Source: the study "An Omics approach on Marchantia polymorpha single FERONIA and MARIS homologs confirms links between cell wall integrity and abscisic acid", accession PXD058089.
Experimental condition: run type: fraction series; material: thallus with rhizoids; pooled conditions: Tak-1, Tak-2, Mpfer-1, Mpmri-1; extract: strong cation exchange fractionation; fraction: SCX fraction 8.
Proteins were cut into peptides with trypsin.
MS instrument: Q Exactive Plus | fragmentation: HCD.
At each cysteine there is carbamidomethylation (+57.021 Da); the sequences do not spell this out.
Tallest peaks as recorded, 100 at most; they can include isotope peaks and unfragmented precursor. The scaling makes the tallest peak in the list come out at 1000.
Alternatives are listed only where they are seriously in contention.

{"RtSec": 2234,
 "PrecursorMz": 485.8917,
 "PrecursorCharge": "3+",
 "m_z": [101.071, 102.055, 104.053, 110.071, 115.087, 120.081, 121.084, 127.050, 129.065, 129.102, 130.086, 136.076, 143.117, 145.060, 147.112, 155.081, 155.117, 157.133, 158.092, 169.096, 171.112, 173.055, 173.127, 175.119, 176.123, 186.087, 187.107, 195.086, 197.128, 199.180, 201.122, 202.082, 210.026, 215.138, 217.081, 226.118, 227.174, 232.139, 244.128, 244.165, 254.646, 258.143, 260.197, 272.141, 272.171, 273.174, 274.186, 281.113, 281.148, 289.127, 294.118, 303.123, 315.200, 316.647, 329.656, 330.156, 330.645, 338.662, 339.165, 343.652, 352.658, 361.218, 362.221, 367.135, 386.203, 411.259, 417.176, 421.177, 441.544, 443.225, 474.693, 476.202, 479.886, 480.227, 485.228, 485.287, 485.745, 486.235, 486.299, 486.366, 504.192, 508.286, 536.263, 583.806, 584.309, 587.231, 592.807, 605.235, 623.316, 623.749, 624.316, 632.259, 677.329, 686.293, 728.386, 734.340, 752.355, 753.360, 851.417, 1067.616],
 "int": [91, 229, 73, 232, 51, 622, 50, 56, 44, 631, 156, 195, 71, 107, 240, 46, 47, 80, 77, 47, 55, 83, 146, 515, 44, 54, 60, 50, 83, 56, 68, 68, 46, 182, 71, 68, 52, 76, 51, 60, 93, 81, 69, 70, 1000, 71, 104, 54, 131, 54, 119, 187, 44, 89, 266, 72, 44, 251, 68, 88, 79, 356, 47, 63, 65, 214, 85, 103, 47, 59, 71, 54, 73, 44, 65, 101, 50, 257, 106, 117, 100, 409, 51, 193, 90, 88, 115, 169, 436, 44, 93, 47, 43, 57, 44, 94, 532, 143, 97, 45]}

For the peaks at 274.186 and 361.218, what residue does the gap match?
Observed difference: 87.032. Matching residue: serine (S). Residue mass: 87.032.

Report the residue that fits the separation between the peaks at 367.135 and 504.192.
Taking the difference yields 137.057, in agreement with histidine (H), residue mass 137.059.

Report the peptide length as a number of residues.
Peptide length = 13 residues.

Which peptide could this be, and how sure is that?
N[+0.9840]GGHHTVEDFSVR (high, 98%)

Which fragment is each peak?
mz,ion
175.119,y_1+
274.186,y_2+
361.218,y_3+
508.286,y_4+
254.646,y_4++
623.316,y_5+
752.355,y_6+
851.417,y_7+
173.055,b_2+
367.135,b_4+
504.192,b_5+
605.235,b_6+
303.123,b_6++
352.658,b_7++
417.176,b_8++
474.693,b_9++
158.092,y_1-NH3+
734.340,y_6-H2O+
536.263,y_9-H2O++
587.231,b_6-H2O+
294.118,b_6-H2O++
686.293,b_7-H2O+
343.652,b_7-H2O++
145.060,a_2+
202.082,a_3+
476.202,a_5+
479.886,parent-H2O+++
169.096,internal-SV-H2O
173.127,internal-TV-CO
187.107,internal-SV
195.086,internal-GH
201.122,internal-TV
102.055,immonium E
110.071,immonium H
120.081,immonium F
121.084,immonium F iso1
176.123,y_1+ iso1
362.221,y_3+ iso1
624.316,y_5+ iso1
753.360,y_6+ iso1

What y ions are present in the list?
y1, y2, y3, y4, y5, y6 and y7.

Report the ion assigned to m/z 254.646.
The signal at m/z 254.646 corresponds to y_4++, namely the last 4 residues (FSVR), charge 2+.